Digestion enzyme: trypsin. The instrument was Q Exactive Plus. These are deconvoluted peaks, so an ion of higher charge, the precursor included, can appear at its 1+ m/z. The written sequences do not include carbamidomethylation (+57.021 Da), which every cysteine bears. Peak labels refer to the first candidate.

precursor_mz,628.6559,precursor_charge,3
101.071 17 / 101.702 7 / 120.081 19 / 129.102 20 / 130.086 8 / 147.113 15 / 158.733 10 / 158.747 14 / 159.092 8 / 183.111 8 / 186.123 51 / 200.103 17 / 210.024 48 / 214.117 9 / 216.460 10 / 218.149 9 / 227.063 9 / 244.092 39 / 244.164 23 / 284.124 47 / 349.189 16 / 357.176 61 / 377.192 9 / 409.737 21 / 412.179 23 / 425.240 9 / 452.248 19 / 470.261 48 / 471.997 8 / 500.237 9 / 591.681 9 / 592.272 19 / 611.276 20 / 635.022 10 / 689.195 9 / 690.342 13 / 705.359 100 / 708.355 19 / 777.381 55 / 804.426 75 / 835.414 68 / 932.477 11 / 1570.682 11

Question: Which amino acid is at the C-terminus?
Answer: Lysine [K].

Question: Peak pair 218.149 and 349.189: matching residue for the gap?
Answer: The distance between the peaks is 131.040, which fits the residue mass of methionine (M), 131.040.

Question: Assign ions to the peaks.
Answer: y1 = 147.11 | y2 = 218.15 | y3 = 349.19 | y5 = 592.27 | y6 = 705.36 | y7 = 804.43 | y8 = 932.48 | b2 = 244.09 | b3 = 357.18 | b4 = 470.26 | y1-H2O = 129.10 | y1-NH3 = 130.09 | b2-NH3 = 227.06 | b4-H2O = 452.25 | a1 = 101.07 | QA internal = 200.10 | PAD internal = 284.12 | PADQ internal = 412.18 | PADQAQ internal = 611.28

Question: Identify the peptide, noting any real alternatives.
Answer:
1. QDLLPADQAQVLNEMAK	very high, 99%

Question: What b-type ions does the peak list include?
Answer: b2, b3 and b4.